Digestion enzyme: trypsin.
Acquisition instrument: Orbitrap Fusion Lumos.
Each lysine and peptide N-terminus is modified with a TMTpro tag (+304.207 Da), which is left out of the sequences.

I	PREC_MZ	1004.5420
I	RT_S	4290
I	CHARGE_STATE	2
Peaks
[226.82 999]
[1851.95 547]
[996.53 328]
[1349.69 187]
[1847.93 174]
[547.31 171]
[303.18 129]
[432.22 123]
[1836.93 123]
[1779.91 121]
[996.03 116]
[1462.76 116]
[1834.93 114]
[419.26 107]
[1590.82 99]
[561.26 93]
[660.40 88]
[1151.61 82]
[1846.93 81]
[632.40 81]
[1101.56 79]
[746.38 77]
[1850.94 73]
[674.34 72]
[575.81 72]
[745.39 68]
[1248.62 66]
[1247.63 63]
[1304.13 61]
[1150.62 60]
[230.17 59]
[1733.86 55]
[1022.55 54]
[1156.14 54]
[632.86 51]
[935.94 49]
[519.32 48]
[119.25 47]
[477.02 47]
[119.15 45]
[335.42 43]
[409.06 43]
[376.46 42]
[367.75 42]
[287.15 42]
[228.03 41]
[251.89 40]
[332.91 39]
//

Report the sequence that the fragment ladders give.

The precursor appears at m/z 1004.5420 with charge 2+; its neutral mass is 2007.069 Da.

Stepping through the y ions from the C-terminus, beginning from water plus a proton (19.018):
y? 303.18: +284.16 = possibly Q + R (order not shown)
y? 432.22: +129.04 = E
y? 561.26: +129.04 = E
y? 674.34: +113.08 = L/I
y? 745.39: +71.05 = A
y? 1247.63: +502.24 = a stretch that the mass alone does not identify
MH+ minus the last y ion: 760.45 = a stretch that the mass alone does not identify

b-ion series, N-terminus onward, starting at 1.007 (a proton):
b1 419.26: +418.25 = N with the terminal +304.21
b2 547.31: +128.05 = Q
b3 660.40: +113.09 = L/I
b? 1022.55: +362.15 = a stretch that the mass alone does not identify
b? 1150.62: +128.07 = Q

From b 660.40, y 1247.63 and the neutral mass: 101.05 = T
From b 1022.55, y 1247.63 and the neutral mass: 261.10 = possibly F + N, or M(+15.99) + N (order not shown)
From b 1150.62, y 745.39 and the neutral mass: 113.07 = L/I

That gives NQLT{261.10}QLALEE{284.16}; these steps do not settle the rest. L is written for L/I.

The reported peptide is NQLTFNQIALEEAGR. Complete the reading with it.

- FN: calculated 261.111, observed 261.10
- AGR: calculated 284.160, observed 284.16
Its calculated mass is 2007.071 Da, and the precursor gives 2007.069.

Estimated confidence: secure
Assignments: y3 at 303.18 | b1 at 419.26 | y4 at 432.22 | a2 at 519.32 | b2 at 547.31 | y5 at 561.26 | a3 at 632.40 | b3 at 660.40 | y6 at 674.34 | y7 at 745.39 | prec-NH3++ at 996.03 | b6 at 1022.55 | b7 at 1150.62 | b7 isotope at 1151.61 | y11 at 1247.63 | y11 isotope at 1248.62